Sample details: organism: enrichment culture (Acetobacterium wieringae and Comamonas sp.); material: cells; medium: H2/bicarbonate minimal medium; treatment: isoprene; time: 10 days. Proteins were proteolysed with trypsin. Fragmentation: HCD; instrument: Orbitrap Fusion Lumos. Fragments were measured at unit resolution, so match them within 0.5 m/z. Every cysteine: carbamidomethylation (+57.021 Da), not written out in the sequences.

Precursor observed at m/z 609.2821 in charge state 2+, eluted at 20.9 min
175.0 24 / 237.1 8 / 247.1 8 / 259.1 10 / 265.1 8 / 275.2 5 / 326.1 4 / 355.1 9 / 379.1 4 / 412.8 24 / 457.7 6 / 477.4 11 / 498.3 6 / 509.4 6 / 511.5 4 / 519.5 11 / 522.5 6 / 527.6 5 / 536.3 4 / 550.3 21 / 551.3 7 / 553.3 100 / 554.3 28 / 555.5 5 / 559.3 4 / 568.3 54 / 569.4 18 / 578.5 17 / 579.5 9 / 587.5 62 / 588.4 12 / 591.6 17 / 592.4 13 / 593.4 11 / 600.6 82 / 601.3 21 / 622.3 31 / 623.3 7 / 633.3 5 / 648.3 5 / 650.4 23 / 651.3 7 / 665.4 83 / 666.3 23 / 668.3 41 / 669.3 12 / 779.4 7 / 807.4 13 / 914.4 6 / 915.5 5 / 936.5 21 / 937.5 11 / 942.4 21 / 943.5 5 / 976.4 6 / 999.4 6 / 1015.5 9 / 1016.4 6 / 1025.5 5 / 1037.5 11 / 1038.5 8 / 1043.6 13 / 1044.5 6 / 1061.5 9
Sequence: YTERN[Deamidated]GGYTR [near certain, 99%]
Molecular formula: C51H76N16O19 | Monoisotopic mass: 1216.5473 Da | Backbone bonds with an ion: 7 of 9 | Measured neutral mass: 1216.550 Da | Order not fixed by the main ion series: Y1-T2
Labelled peaks: y1 = 175.0, a2 = 237.1, b2-H2O = 247.1, y2-NH3 = 259.1, b2 = 265.1, y7(2+) = 412.8, y8(2+) = 477.4, y5-NH3 = 536.3, b4 = 550.3, b4 iso1 = 551.3, y5 = 553.3, y5 iso1 = 554.3, prec-H2O(2+) = 600.6, b5-NH3 = 648.3, y6-H2O = 650.4, b5 = 665.4, b5 iso1 = 666.3, y6 = 668.3, y6 iso1 = 669.3, b7 = 779.4, y7-NH3 = 807.4, a8 = 914.4, y8-NH3 = 936.5, y8-NH3 iso1 = 937.5, b8 = 942.4, b8 iso1 = 943.5, a9 = 1015.5, b9-H2O = 1025.5, y9-NH3 = 1037.5, y9-NH3 iso1 = 1038.5, b9 = 1043.6, b9 iso1 = 1044.5